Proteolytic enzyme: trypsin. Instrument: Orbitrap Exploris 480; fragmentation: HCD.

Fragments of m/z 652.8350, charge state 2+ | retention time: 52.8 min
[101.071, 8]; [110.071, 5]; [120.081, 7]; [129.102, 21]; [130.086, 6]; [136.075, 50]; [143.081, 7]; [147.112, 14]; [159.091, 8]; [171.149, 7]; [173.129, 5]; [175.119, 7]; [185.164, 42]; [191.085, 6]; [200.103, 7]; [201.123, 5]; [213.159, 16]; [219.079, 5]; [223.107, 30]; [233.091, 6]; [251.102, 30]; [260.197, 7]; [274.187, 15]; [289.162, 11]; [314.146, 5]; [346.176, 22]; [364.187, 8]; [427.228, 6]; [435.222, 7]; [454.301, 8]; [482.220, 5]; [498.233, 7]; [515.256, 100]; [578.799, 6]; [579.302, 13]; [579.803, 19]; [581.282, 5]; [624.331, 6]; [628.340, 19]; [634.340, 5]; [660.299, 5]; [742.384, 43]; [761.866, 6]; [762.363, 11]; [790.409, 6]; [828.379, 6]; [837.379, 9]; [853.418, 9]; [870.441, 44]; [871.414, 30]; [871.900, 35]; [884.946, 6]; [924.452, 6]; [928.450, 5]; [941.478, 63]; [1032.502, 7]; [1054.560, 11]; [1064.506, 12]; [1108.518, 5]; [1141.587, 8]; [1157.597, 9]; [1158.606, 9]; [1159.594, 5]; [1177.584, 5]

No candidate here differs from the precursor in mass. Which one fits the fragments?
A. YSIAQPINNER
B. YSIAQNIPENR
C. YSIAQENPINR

Answer: B, YSIAQNIPENR.

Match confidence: near certain
Peak labels: 101.071: immonium Q | 136.075: immonium Y | 173.129: internal SI-CO | 175.119: y(1) | 200.103: internal AQ | 201.123: internal SI | 223.107: a(2) | 233.091: b(2)-H2O | 251.102: b(2) | 289.162: y(2) | 314.146: internal AQN | 346.176: b(3)-H2O | 364.187: b(3) | 427.228: internal IAQN | 435.222: b(4) | 498.233: y(4)-NH3 | 515.256: y(4) | 628.340: y(5) | 660.299: b(6)-NH3 | 742.384: y(6) | 790.409: b(7) | 853.418: y(7)-NH3 | 870.441: y(7) | 924.452: y(8)-NH3 | 941.478: y(8) | 1054.560: y(9) | 1141.587: y(10)
Probable second peptide in the scan: KLNLTTDMDVR (2+), giving 274.187: y(2) | 837.379: y(7) | 1032.502: b(9) | 1064.506: y(9) | 1177.584: y(10)